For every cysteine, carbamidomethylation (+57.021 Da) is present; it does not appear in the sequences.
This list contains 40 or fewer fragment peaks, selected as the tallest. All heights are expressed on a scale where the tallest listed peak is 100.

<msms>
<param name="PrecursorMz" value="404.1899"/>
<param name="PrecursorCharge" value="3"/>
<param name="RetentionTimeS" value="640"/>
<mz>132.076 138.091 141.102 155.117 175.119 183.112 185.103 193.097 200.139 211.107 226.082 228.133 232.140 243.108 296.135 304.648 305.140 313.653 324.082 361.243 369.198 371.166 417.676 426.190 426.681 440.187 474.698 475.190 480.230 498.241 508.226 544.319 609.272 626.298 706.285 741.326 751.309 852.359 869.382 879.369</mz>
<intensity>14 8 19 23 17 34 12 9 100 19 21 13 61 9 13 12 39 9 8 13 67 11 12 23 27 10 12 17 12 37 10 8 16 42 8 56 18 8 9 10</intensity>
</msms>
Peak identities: 175.12: y1 +R; 232.14: y2 +G; 369.20: y3 +H; 185.10: y3 2+; 498.24: y4 +Q[Deamidated]; 626.30: y5 +Q; 313.65: y5 2+; 741.33: y6 +D; 371.17: y6 2+; 869.38: y7 +Q; 228.13: b2 +NL; 480.23: y4-H2O; 609.27: y5-NH3; 305.14: y5-NH3 2+; 852.36: y7-NH3; 426.19: y7-H2O 2+; 426.68: y7-NH3 2+; 211.11: b2-NH3; 200.14: a2; 243.11: int NQ
Plausible peptides:
1) NLNQDQQ[Deamidated]HGR	confident
Mods: deamidation on Q7 | Elemental formula: C47H75N19O19 | Precursor error: -0.7 ppm | Share of listed intensity explained: 68% | Protein's organism: Homo sapiens | Measured neutral mass: 1209.548 Da

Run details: Origin (species): Homo sapiens. Sample conditions: clinical group: histologically normal; time: adult; material: prostate; extract: basic reversed-phase peptide fractionation; method: basic reversed-phase fractionation, LTQ Orbitrap Elite; fraction: 09. Proteolysis: trypsin. Fragmentation used: HCD.